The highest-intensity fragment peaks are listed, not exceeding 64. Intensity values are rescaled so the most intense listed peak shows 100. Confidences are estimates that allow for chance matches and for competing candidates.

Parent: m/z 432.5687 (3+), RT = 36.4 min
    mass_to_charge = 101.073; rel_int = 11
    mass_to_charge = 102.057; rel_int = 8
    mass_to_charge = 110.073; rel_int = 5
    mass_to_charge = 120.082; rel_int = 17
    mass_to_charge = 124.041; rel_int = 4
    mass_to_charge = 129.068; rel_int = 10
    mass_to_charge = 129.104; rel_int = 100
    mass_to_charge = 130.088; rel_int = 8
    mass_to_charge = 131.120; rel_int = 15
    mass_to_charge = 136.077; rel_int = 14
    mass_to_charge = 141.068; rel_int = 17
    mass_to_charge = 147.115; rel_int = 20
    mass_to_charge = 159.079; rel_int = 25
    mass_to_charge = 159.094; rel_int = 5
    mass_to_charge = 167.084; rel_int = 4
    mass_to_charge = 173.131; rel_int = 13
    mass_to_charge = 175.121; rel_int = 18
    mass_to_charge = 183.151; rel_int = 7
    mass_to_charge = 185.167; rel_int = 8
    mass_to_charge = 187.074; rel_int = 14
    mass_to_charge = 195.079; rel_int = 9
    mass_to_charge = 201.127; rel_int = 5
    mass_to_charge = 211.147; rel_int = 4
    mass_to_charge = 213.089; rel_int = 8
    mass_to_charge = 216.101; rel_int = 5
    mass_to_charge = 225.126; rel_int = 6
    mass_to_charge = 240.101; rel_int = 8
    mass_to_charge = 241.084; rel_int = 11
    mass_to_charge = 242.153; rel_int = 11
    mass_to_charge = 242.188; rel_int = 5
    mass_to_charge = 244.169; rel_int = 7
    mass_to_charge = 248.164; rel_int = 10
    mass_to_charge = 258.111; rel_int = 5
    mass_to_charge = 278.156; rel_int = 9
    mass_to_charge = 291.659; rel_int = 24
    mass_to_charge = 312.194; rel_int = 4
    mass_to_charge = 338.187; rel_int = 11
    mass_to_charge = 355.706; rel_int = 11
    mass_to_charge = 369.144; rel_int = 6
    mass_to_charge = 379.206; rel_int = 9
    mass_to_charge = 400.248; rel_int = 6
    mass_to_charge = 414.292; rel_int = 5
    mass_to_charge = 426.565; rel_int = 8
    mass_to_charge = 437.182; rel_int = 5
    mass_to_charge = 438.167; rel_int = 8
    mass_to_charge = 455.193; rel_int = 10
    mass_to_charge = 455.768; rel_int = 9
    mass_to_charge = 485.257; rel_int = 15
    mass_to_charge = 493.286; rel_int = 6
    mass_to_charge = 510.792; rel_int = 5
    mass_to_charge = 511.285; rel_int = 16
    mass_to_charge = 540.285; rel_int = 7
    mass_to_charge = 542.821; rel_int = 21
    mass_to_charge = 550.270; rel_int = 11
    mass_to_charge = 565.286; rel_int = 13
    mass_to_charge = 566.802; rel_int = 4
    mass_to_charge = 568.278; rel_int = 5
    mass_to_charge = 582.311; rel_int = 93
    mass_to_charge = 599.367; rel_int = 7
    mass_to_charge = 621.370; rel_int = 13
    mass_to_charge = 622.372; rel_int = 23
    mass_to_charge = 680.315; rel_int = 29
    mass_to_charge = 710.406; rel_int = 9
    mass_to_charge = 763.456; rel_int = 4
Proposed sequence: QEQSLKPFYR
Assignment confidence: very high
Mods: none
Molecular formula: C59H90N16O17
Precursor mass error: +13.3 ppm
Bonds covered: 7 of 9
Assigned peaks: 582.311 (y4) | 291.659 (y4(2+)) | 175.121 (y1) | 120.082 (imm F) | 511.285 (y8-NH3(2+)) | 485.257 (y3) | 136.077 (imm Y) | 565.286 (y4-NH3) | 101.073 (a1) | 241.084 (b2-NH3) | 355.706 (y5(2+)) | 338.187 (y2) | 455.193 (b4-H2O) | 455.768 (y7(2+)) | 710.406 (y5) | 426.565 (p-H2O(3+)) | 240.101 (b2-H2O) | 102.057 (imm E) | 369.144 (b3-NH3) | 568.278 (b5-H2O) | 258.111 (b2) | 510.792 (y8-H2O(2+))

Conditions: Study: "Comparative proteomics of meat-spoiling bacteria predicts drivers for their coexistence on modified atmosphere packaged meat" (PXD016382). Cleaved with trypsin. Instrument and fragmentation method: Q Exactive HF-X, HCD.